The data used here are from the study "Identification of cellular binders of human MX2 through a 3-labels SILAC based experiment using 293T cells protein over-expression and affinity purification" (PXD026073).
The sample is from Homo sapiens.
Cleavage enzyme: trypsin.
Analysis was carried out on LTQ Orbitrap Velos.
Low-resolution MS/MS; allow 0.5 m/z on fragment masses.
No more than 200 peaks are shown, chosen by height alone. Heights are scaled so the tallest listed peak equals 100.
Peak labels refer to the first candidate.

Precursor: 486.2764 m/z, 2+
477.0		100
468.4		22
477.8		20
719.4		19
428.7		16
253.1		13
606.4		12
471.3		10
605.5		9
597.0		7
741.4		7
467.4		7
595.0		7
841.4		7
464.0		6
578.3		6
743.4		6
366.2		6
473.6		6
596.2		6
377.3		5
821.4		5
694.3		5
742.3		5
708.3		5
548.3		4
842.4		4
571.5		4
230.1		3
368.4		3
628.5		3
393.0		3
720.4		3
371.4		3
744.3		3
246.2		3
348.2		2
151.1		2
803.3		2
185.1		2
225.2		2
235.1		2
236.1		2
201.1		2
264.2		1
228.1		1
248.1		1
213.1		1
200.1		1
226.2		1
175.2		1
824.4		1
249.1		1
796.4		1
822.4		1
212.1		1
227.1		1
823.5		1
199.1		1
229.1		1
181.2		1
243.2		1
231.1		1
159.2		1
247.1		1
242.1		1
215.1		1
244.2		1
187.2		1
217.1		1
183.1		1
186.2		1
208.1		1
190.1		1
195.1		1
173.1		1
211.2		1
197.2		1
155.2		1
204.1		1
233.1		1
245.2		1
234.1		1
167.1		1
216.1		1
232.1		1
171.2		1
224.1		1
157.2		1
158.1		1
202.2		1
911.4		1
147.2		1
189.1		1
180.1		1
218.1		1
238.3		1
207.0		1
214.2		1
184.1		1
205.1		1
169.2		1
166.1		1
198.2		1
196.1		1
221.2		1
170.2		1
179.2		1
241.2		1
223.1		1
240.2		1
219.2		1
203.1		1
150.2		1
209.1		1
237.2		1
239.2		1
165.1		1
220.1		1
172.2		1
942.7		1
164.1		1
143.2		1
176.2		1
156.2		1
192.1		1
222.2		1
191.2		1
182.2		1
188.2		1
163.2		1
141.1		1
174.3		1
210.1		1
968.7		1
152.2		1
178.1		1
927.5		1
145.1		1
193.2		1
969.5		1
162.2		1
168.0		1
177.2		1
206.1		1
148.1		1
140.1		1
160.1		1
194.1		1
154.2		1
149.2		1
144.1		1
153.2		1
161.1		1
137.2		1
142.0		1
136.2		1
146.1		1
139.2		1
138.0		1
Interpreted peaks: 377.3 is y3 +IIK(+4); 606.4 is y5 +ND; 719.4 is y6 +I; 428.7 is y7^2+ +H; 253.1 is b2 +DH; 366.2 is b3 +I; 708.3 is b6 +NDI; 821.4 is b7 +I; 246.2 is y2-18; 578.3 is b5-17; 477.0 is precursor-18^2+; 720.4 is y6 13C; 822.4 is b7 13C
Best candidate: DHINDIIK(+4)
Confidence in the match: very strong, 99%
PTMs: a SILAC label on K8
Formula: C42H66[2H]4N12O14
Calculated monoisotopic mass: 970.5386 Da
Precursor error: -0.3 ppm
Intensity explained: 47%
Bond coverage: 6 of 7
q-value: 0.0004
Organism: Homo sapiens
Observed mass: 970.538 Da